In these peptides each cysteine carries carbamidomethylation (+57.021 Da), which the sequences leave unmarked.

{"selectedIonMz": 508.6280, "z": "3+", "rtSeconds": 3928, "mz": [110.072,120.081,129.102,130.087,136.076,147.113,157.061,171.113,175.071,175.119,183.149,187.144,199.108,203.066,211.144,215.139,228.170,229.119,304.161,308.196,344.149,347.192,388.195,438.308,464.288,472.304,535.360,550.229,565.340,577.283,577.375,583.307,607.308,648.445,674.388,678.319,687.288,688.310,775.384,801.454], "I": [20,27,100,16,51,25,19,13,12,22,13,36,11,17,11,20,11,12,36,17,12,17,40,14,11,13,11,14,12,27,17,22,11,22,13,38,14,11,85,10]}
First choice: VKIPPLTPTTEAEK
Probability correct: 99%
Monoisotopic mass: 1522.8607 Da
Error: +1.0 ppm
Share of listed intensity explained: 46%
Backbone bonds with an ion: 8 of 13
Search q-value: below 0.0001
Neutral mass: 1522.862 Da
Annotated peaks: y1-18 = 129.102 | y1-17 = 130.087 | y1 = 147.113 | b2-17 = 211.144 | b2 = 228.170 | int. IPP = 308.196 | y3 = 347.192 | y7^2 = 388.195 | b4 = 438.308 | b5 = 535.360 | y5 = 577.283 | y11-18^2 = 583.307 | b6 = 648.445 | y7 = 775.384

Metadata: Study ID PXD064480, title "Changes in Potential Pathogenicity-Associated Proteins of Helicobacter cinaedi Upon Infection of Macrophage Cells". Sample species: Helicobacter cinaedi CCUG 18818 = ATCC BAA-847. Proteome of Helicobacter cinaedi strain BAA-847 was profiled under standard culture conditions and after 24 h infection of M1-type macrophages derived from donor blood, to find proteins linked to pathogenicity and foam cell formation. Sample conditions: strain: ATCC BAA-847. The enzyme used for digestion was trypsin. Measurements were performed with Q Exactive HF as the instrument.